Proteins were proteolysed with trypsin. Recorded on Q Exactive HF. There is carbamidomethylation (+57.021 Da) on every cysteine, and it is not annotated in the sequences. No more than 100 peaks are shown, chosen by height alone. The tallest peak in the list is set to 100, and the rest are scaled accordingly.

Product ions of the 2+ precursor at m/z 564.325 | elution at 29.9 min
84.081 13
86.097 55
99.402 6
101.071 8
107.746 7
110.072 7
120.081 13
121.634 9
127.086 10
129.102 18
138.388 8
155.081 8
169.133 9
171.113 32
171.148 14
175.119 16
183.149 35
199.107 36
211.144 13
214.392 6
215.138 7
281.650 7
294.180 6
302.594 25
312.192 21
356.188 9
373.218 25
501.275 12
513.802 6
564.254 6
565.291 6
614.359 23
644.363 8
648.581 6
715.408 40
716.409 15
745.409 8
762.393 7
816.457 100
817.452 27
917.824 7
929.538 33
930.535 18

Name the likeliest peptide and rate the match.
TPITTLQPTR, confident

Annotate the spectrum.
86.097 L/I immonium, 101.071 Q immonium, 171.113 a2, 175.119 y1, 183.149 internal PI-28, 199.107 b2, 211.144 internal PI, 215.138 internal IT, 294.180 b3-18, 312.192 b3, 356.188 y3-17, 373.218 y3, 501.275 y4, 513.802 y9^2+, 614.359 y5, 715.408 y6, 716.409 y6 iso1, 816.457 y7, 929.538 y8, 930.535 y8 iso1

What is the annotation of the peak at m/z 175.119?
The annotation at m/z 175.119 is y1, which stands for the last residue (R), charge 1+.